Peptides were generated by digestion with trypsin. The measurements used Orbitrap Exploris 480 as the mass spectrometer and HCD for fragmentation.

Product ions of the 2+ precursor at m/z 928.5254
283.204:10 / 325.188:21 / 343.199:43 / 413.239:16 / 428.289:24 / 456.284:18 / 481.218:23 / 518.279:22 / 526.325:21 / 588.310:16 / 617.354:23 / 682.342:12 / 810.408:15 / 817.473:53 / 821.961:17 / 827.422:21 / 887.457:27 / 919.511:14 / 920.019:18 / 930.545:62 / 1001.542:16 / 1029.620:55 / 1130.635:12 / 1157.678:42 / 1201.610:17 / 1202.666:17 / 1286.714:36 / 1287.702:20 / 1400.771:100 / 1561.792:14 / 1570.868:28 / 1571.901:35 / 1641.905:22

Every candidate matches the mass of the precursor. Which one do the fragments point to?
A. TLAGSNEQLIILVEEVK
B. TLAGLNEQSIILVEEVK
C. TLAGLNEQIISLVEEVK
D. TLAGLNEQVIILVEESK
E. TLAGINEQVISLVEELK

TLAGINEQVISLVEELK (E). The counts of b and y ions that match are 3 for A, 9 for B, 9 for C, 11 for D and 13 for E.

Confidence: 99%
Annotation: b4-H2O 325.188; b4 343.199; a5 428.289; b5 456.284; y4 518.279; y5 617.354; b7-NH3 682.342; b8-NH3 810.408; y7 817.473; b8 827.422; p-H2O++ 919.511; p-NH3++ 920.019; y8 930.545; y9 1029.620; y10 1157.678; y11 1286.714; y12 1400.771; y14 1570.868; y15 1641.905
Likely interfering peptide: LAVELPIGSTLQETQAELDALDAQVR/3 at m/z 927.50, with b4 413.239; b5 526.325; y5 588.310; y8 887.457